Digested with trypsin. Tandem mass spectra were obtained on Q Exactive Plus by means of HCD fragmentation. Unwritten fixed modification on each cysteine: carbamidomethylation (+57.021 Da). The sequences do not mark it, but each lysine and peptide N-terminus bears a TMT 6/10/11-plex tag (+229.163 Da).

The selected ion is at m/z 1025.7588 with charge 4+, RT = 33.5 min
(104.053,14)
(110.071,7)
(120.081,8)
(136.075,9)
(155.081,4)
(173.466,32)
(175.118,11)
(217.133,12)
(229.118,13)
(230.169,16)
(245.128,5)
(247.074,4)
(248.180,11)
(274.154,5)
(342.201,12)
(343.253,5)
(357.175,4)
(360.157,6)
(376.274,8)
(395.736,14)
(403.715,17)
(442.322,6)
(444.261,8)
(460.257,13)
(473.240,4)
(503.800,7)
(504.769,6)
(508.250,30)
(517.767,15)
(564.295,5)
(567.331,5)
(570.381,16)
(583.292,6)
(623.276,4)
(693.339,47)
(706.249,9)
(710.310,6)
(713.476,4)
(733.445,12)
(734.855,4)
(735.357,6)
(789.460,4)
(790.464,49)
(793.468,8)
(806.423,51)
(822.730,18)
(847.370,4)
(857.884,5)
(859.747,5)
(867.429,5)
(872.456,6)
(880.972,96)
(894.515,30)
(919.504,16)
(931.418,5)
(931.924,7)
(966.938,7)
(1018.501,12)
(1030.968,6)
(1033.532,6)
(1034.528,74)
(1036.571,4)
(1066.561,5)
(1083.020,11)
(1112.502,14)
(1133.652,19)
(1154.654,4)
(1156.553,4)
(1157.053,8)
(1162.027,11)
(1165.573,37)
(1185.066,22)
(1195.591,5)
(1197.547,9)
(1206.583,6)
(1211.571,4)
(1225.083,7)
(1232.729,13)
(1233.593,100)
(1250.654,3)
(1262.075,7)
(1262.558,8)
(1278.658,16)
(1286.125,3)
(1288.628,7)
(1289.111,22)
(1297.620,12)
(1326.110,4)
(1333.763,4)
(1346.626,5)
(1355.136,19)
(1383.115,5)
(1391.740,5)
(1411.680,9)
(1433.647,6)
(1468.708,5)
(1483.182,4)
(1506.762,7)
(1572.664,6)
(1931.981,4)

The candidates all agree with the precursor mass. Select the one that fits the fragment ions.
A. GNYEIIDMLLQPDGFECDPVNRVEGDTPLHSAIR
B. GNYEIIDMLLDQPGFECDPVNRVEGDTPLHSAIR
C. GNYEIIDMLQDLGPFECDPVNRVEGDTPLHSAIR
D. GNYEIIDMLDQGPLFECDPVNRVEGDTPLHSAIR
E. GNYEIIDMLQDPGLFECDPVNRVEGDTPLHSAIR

The peptide is GNYEIIDMLLDQPGFECDPVNRVEGDTPLHSAIR (B). Matched b and y ions stand at 20 for A, 23 for B, 19 for C, 17 for D and 17 for E.

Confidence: 0.99
Ion assignments: 104.053 is imm. M, 110.071 is imm. H, 120.081 is imm. F, 136.075 is imm. Y, 155.081 is internal-PG, 175.118 is y1, 229.118 is internal-ID, 230.169 is cleaved tag, 247.074 is internal-DM, 342.201 is internal-IID, 357.175 is internal-LDQ, 360.157 is internal-IDM, 473.240 is internal-IIDM, 564.295 is b3, 693.339 is b4, 706.249 is internal-PGFECD, 793.468 is y7, 806.423 is b5, 822.730 is y22^3, 872.456 is y16-17^2, 880.972 is y16^2, 894.515 is y8, 919.504 is b6, 1018.501 is y18^2, 1034.528 is b7, 1066.561 is y10, 1083.020 is y19^2, 1156.553 is y20^2, 1157.053 is y20^2+i, 1165.573 is b8, 1185.066 is y21^2, 1225.083 is y22-17^2, 1233.593 is y22^2, 1250.654 is a9, 1278.658 is b9, 1289.111 is y23-17^2, 1297.620 is y23^2, 1346.626 is y24-17^2, 1355.136 is y24^2, 1391.740 is b10, 1411.680 is y25^2, 1506.762 is b11